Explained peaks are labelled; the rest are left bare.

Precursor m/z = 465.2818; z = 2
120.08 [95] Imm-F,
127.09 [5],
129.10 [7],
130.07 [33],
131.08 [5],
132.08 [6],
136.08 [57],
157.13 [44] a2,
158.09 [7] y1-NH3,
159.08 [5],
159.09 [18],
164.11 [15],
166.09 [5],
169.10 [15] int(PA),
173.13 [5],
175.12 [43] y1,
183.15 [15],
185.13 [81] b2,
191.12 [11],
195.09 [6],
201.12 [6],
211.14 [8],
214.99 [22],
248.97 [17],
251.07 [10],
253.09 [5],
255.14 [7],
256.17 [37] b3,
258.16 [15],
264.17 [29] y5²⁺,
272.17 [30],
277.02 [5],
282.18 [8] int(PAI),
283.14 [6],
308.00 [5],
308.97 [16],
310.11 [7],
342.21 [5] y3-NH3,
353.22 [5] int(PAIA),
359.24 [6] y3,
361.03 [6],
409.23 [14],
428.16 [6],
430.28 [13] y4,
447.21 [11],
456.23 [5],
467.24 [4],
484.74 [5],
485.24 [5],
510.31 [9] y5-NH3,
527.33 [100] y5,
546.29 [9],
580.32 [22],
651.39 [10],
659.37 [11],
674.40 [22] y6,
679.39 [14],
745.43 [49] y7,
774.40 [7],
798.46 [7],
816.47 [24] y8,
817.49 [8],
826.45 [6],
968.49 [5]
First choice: LAAFPAIAR
Assignment confidence: confident
Mods: none | Error: -0.4 ppm | Share of listed intensity explained: 54% | Bond coverage: 7 of 8 | Organism: Salpingoeca rosetta | Residues the ladder does not order: I7-A8

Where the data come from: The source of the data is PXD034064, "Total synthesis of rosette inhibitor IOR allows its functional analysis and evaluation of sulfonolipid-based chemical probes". For digestion, trypsin was used.